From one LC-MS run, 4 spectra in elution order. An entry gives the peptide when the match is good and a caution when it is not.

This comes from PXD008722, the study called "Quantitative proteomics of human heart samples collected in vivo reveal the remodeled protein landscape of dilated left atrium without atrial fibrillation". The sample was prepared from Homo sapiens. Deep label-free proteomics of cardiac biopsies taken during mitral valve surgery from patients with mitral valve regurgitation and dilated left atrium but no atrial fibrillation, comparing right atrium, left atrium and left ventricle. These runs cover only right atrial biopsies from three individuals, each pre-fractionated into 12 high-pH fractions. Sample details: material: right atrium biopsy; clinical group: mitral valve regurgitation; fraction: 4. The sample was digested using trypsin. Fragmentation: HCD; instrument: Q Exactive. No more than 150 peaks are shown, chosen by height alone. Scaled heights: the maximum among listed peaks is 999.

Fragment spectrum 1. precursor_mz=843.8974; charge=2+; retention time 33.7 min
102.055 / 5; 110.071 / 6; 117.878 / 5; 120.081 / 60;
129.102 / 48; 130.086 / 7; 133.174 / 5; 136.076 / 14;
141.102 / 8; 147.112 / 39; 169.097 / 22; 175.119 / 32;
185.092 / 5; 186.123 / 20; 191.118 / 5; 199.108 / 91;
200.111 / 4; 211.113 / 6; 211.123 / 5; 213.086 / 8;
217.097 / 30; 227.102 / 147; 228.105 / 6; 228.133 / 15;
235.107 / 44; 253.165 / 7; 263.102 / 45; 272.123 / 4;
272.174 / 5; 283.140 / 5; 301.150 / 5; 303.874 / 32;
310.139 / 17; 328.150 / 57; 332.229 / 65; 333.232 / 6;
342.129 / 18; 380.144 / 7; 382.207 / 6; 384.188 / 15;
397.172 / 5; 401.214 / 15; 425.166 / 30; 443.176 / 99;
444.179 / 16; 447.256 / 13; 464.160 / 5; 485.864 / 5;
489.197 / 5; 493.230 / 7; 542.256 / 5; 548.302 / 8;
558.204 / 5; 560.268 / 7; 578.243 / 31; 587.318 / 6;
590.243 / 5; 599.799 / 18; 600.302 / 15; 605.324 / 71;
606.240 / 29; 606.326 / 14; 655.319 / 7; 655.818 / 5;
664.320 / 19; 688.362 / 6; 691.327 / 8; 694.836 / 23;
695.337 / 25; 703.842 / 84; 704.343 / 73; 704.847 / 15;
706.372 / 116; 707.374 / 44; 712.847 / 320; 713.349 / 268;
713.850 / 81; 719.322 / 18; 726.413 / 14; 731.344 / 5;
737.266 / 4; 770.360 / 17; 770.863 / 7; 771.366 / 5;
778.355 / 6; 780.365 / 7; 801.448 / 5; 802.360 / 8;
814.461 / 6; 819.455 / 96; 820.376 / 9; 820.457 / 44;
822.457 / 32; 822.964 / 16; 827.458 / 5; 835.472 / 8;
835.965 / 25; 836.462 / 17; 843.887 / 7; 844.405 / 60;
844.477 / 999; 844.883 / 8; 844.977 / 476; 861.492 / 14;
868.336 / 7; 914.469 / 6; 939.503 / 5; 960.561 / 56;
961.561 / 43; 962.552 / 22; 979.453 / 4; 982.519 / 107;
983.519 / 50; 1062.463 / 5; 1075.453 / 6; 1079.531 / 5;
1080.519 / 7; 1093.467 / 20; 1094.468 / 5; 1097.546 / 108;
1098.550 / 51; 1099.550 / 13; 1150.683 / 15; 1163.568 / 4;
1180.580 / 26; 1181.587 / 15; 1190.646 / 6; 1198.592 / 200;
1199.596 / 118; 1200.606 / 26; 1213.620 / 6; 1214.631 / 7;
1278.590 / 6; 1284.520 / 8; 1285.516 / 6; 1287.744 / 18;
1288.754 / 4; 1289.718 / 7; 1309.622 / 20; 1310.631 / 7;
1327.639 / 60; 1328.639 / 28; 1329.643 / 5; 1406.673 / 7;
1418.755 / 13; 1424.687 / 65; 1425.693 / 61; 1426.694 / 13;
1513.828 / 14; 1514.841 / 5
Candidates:
#1 FN[Deamidated]PETDYLTGTDGKK (prob. 99%)
Labelled peaks:
mz,ion
102.055,immonium E
120.081,immonium F
129.102,y1-H2O
130.086,y1-NH3
136.076,immonium Y
147.112,y1
185.092,internal N[Deamidated]P-CO
186.123,internal GK
199.108,internal PE-CO
200.111,internal PE-CO 13C
213.086,internal N[Deamidated]P
227.102,internal PE
228.105,internal PE 13C
235.107,a2
263.102,b2
301.150,internal DGK
310.139,internal PET-H2O
328.150,internal PET
332.229,y3
333.232,y3 13C
342.129,internal N[Deamidated]PE
380.144,internal TDY
443.176,internal N[Deamidated]PET
444.179,internal N[Deamidated]PET 13C
447.256,y4
489.197,b4
493.230,internal TDYL
548.302,y5
587.318,y6-H2O
590.243,b5
599.799,y11^2+
600.302,y11^2+ 13C
605.324,y6
606.240,internal PETDY
606.326,y6 13C
655.319,y12-H2O^2+
655.818,y12-H2O^2+ 13C
664.320,y12^2+
688.362,y7-H2O
703.842,y13-H2O^2+
704.343,y13-H2O^2+ 13C
704.847,y13-H2O^2+ 13C2
706.372,y7
707.374,y7 13C
712.847,y13^2+
713.349,y13^2+ 13C
713.850,y13^2+ 13C2
719.322,internal PETDYL
770.360,y14^2+
770.863,y14^2+ 13C
771.366,y14^2+ 13C2
801.448,y8-H2O
819.455,y8
820.457,y8 13C
868.336,b7
982.519,y9
983.519,y9 13C
1079.531,y10-H2O
1080.519,y10-NH3
1097.546,y10
1098.550,y10 13C
1099.550,y10 13C2
1180.580,y11-H2O
1181.587,y11-H2O 13C
1198.592,y11
1199.596,y11 13C
1200.606,y11 13C2
1309.622,y12-H2O
1310.631,y12-H2O 13C
1327.639,y12
1328.639,y12 13C
1329.643,y12 13C2
1406.673,y13-H2O
1424.687,y13
1425.693,y13 13C
1426.694,y13 13C2

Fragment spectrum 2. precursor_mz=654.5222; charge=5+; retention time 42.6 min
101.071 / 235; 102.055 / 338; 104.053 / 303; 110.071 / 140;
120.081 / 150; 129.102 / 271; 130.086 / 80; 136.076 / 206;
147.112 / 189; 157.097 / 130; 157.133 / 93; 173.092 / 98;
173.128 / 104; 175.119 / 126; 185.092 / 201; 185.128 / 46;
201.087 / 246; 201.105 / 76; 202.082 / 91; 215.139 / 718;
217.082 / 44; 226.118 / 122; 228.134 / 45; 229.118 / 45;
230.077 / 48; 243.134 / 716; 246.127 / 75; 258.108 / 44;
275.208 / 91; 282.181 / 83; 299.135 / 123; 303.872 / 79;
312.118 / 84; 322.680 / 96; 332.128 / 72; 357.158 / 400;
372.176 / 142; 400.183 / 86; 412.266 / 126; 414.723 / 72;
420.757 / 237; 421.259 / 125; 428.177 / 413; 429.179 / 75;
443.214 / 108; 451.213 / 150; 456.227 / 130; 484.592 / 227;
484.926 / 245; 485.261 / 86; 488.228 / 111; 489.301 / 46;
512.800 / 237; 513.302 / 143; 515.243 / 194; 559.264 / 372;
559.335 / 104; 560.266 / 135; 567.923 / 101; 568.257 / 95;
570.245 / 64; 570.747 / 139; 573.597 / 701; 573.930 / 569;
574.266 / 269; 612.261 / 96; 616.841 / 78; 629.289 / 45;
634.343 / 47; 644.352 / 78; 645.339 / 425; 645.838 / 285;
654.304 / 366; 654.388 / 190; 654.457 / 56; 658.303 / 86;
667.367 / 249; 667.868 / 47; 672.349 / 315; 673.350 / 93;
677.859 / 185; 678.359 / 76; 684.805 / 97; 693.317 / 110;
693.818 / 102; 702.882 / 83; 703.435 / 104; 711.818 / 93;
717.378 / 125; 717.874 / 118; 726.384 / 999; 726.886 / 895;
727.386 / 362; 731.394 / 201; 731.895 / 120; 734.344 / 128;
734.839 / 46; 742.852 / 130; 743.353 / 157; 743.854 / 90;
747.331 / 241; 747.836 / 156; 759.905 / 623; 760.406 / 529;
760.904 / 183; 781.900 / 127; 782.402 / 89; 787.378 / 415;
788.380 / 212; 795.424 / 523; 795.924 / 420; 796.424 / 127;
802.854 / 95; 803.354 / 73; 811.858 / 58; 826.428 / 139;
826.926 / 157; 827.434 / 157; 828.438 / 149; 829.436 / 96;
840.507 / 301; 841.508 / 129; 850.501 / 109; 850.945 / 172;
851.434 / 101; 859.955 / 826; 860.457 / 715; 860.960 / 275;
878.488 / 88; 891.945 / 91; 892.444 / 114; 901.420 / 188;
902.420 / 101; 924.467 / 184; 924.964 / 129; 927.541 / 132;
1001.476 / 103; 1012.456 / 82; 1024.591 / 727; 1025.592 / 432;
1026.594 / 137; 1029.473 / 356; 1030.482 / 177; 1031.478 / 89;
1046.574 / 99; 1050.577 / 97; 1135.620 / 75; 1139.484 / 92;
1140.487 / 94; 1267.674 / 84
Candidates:
#1 MREAALN[Deamidated]NQPMQVMAEPSNEPSPALFHKK at M+2 (prob. 90%)
Labelled peaks:
mz,ion
101.071,immonium Q
102.055,immonium E
104.053,immonium M
110.071,immonium H
120.081,immonium F
129.102,y1-H2O
130.086,y1-NH3
147.112,y1
275.208,y2
282.181,internal PAL
299.135,internal PSN
332.128,internal MAE
357.158,internal QPM
412.266,y3
420.757,y7^2+
421.259,y7^2+ 13C
428.177,internal EPSN
429.179,internal MAEP
451.213,b8^2+
456.227,internal PMQV
484.592,y13^3+
484.926,y13^3+ 13C
485.261,y13^3+ 13C2
488.228,b4
512.800,y9^2+
513.302,y9^2+ 13C
515.243,b9^2+
559.264,b5
559.335,y4
560.266,b5 13C
612.261,internal PSNEPS
629.289,b11^2+
634.343,y11^2+
644.352,a6
658.303,internal PMQVMA
672.349,b6
673.350,b6 13C
677.859,y12^2+
678.359,y12^2+ 13C
684.805,b12-NH3^2+
693.317,b12^2+
693.818,b12^2+ 13C
717.378,y13-H2O^2+
717.874,y13-H2O^2+ 13C
726.384,y13^2+
726.886,y13^2+ 13C
727.386,y13^2+ 13C2
734.344,b13-NH3^2+
742.852,b13^2+
743.353,b13^2+ 13C
743.854,b13^2+ 13C2
781.900,y14-H2O^2+
782.402,y14-H2O^2+ 13C
787.378,b7
788.380,b7 13C
826.428,y15^2+
826.926,y15^2+ 13C
827.434,y15^2+ 13C2
840.507,y7
841.508,y7 13C
891.945,y16^2+
892.444,y16^2+ 13C
901.420,b8
902.420,b8 13C
927.541,y8
1001.476,a9
1012.456,b9-NH3
1024.591,y9
1025.592,y9 13C
1026.594,y9 13C2
1029.473,b9
1030.482,b9 13C
1031.478,b9 13C2
1135.620,y10-H2O
1267.674,y11

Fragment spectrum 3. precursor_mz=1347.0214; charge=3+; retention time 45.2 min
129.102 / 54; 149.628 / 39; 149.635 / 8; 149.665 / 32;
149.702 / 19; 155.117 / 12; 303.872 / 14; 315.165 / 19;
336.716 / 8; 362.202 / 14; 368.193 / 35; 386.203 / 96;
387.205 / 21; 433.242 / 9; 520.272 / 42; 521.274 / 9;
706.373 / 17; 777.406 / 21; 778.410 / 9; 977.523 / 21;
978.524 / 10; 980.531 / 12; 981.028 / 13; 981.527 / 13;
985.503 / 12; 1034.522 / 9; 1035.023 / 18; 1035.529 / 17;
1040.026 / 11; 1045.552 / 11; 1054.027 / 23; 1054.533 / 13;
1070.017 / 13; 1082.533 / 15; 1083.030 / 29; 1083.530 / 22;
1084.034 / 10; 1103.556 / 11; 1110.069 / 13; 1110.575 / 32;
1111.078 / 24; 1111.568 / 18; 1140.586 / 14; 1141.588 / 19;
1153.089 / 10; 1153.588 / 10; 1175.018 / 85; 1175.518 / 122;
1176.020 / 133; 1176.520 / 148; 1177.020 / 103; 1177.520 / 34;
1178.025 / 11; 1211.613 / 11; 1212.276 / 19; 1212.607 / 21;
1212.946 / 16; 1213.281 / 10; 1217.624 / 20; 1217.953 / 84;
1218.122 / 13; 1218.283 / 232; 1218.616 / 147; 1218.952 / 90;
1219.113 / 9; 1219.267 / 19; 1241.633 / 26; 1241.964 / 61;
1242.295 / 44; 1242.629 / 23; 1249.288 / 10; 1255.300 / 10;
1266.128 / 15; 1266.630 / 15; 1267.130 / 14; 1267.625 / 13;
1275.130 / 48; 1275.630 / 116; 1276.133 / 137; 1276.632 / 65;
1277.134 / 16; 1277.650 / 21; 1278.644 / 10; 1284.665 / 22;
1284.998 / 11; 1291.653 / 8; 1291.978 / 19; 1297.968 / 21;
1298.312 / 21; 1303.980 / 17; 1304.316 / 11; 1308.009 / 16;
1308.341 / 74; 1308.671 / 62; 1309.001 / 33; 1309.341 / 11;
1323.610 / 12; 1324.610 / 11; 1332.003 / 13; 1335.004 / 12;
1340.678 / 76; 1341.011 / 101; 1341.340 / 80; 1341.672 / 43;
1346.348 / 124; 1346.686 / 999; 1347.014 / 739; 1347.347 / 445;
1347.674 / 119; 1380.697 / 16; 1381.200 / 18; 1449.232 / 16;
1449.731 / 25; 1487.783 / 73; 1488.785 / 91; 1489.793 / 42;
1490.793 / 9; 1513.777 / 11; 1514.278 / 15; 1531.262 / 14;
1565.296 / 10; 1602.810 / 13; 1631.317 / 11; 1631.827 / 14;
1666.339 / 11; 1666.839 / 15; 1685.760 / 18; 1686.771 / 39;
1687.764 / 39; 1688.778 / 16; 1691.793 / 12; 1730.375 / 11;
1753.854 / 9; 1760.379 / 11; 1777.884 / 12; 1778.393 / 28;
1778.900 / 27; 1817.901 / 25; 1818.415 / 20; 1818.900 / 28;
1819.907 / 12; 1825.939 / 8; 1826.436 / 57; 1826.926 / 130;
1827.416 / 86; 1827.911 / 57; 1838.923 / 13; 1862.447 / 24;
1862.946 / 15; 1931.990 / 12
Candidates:
#1 DAKAPPGC[Carbamidomethyl]LTPERIPEVHHISQ[Deamidated]DPLHYSIASVSASQK at M+2 (prob. 90%)
Labelled peaks:
mz,ion
129.102,y1-H2O
315.165,b3
362.202,y3
368.193,b4-H2O
386.203,b4
387.205,b4 13C
433.242,y4
520.272,y5
521.274,y5 13C
706.373,y7
777.406,y8
778.410,y8 13C
977.523,y10
978.524,y10 13C
1035.023,y19^2+
1035.529,y19^2+ 13C
1103.556,y20^2+
1110.069,b20^2+
1110.575,b20^2+ 13C
1111.078,b20^2+ 13C2
1140.586,y11
1141.588,y11 13C
1153.089,y21^2+
1153.588,y21^2+ 13C
1266.128,y23^2+
1266.630,y23^2+ 13C
1267.130,y23^2+ 13C2
1267.625,y23^2+ 13C3
1275.630,b23^2+
1276.133,b23^2+ 13C
1276.632,b23^2+ 13C2
1277.134,b23^2+ 13C3
1308.009,y36^3+
1308.341,y36^3+ 13C
1308.671,y36^3+ 13C2
1309.001,y36^3+ 13C3
1340.678,p-NH3^3+
1341.011,p-NH3^3+ 13C
1341.340,p-NH3^3+ 13C2
1341.672,p-NH3^3+ 13C3
1346.348,p^3+
1346.686,p^3+ 13C
1347.014,p^3+ 13C2
1347.347,p^3+ 13C3
1380.697,b25^2+
1381.200,b25^2+ 13C
1449.232,b26^2+
1449.731,b26^2+ 13C
1487.783,y14
1488.785,y14 13C
1489.793,y14 13C2
1490.793,y14 13C3
1513.777,y27^2+
1514.278,y27^2+ 13C
1602.810,y15
1666.339,b30^2+
1666.839,b30^2+ 13C
1777.884,y32^2+
1778.393,y32^2+ 13C
1778.900,y32^2+ 13C2
1817.901,y33-NH3^2+
1818.415,y33-NH3^2+ 13C
1826.436,y33^2+
1826.926,y33^2+ 13C
1827.416,y33^2+ 13C2
1827.911,y33^2+ 13C3
1931.990,y18

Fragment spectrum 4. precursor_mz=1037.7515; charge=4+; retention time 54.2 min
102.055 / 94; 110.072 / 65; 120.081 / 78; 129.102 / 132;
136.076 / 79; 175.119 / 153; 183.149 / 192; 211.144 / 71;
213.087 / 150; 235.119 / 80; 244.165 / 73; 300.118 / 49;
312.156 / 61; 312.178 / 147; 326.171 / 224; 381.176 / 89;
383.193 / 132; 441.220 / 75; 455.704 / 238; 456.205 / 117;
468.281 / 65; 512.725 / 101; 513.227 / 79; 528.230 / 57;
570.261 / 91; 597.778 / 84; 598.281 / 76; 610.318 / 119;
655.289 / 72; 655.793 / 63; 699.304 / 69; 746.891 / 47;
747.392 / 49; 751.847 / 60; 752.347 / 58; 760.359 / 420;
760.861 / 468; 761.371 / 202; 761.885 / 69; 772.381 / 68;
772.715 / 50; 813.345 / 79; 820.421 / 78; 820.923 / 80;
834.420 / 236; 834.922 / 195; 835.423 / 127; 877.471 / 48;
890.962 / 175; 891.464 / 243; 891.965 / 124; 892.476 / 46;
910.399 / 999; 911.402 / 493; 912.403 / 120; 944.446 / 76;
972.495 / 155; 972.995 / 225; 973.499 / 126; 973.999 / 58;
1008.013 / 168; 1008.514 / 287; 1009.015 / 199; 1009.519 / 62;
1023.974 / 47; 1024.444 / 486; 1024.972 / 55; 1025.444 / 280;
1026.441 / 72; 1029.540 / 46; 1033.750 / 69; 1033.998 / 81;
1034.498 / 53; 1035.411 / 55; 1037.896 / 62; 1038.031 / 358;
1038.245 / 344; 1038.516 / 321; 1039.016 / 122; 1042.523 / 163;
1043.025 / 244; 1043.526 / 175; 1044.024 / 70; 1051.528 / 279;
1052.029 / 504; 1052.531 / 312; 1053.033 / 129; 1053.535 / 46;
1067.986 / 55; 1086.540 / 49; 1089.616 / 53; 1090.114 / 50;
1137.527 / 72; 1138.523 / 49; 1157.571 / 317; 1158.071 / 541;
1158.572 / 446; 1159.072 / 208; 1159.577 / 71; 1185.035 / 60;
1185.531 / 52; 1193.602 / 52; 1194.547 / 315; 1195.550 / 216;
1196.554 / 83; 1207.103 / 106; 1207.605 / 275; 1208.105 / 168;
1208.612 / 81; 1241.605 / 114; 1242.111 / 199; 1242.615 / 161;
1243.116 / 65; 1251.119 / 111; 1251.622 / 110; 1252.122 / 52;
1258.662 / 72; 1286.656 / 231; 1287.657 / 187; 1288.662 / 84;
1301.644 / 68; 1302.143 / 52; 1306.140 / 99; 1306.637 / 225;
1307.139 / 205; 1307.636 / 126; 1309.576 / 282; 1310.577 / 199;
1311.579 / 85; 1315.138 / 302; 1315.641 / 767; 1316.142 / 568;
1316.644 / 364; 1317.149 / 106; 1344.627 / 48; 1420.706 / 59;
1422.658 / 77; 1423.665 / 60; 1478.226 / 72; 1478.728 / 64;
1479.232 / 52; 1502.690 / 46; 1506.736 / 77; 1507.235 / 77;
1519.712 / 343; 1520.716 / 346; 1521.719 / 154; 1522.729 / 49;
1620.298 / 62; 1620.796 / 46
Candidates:
#1 C[Pyro-carbamidomethyl]KEGRPVYISLPHFLYASPDVSEPIDGLNPNEEEHR (prob. 65%)
Labelled peaks:
mz,ion
102.055,immonium E
110.072,immonium H
120.081,immonium F
136.076,immonium Y
175.119,y1
183.149,internal LP-CO
211.144,internal LP
213.087,internal PD
235.119,internal PH
300.118,internal SPD
312.156,internal PDV
312.178,y2
326.171,internal PID
383.193,internal PIDG
441.220,y3
455.704,y7^2+
456.205,y7^2+ 13C
512.725,y8^2+
513.227,y8^2+ 13C
528.230,internal PDVSE
570.261,y4
597.778,y10^2+
598.281,y10^2+ 13C
610.318,internal PIDGLN
655.289,y11^2+
655.793,y11^2+ 13C
699.304,y5
751.847,y13-NH3^2+
752.347,y13-NH3^2+ 13C
760.359,y13^2+
760.861,y13^2+ 13C
813.345,y6
834.420,b14^2+
834.922,b14^2+ 13C
835.423,b14^2+ 13C2
890.962,b15^2+
891.464,b15^2+ 13C
891.965,b15^2+ 13C2
910.399,y7
911.402,y7 13C
912.403,y7 13C2
972.495,b16^2+
972.995,b16^2+ 13C
973.499,b16^2+ 13C2
973.999,b16^2+ 13C3
1008.013,b17^2+
1008.514,b17^2+ 13C
1009.015,b17^2+ 13C2
1009.519,b17^2+ 13C3
1023.974,y18^2+
1024.444,y8
1025.444,y8 13C
1026.441,y8 13C2
1042.523,b18-H2O^2+
1043.025,b18-NH3^2+
1043.526,b18-NH3^2+ 13C
1044.024,b18-NH3^2+ 13C2
1051.528,b18^2+
1052.029,b18^2+ 13C
1052.531,b18^2+ 13C2
1053.033,b18^2+ 13C3
1086.540,b9
1137.527,y9
1138.523,y9 13C
1157.571,b20^2+
1158.071,b20^2+ 13C
1158.572,b20^2+ 13C2
1159.072,b20^2+ 13C3
1194.547,y10
1195.550,y10 13C
1196.554,y10 13C2
1207.103,b21^2+
1207.605,b21^2+ 13C
1208.105,b21^2+ 13C2
1208.612,b21^2+ 13C3
1241.605,b22-H2O^2+
1242.111,b22-NH3^2+
1242.615,b22-NH3^2+ 13C
1243.116,b22-NH3^2+ 13C2
1258.662,a11
1286.656,b11
1287.657,b11 13C
1288.662,b11 13C2
1306.140,b23-H2O^2+
1306.637,b23-NH3^2+
1307.139,b23-NH3^2+ 13C
1307.636,b23-NH3^2+ 13C2
1309.576,y11
1310.577,y11 13C
1311.579,y11 13C2
1315.138,b23^2+
1315.641,b23^2+ 13C
1316.142,b23^2+ 13C2
1316.644,b23^2+ 13C3
1422.658,y12
1423.665,y12 13C
1502.690,y13-NH3
1519.712,y13
1520.716,y13 13C
1521.719,y13 13C2
1522.729,y13 13C3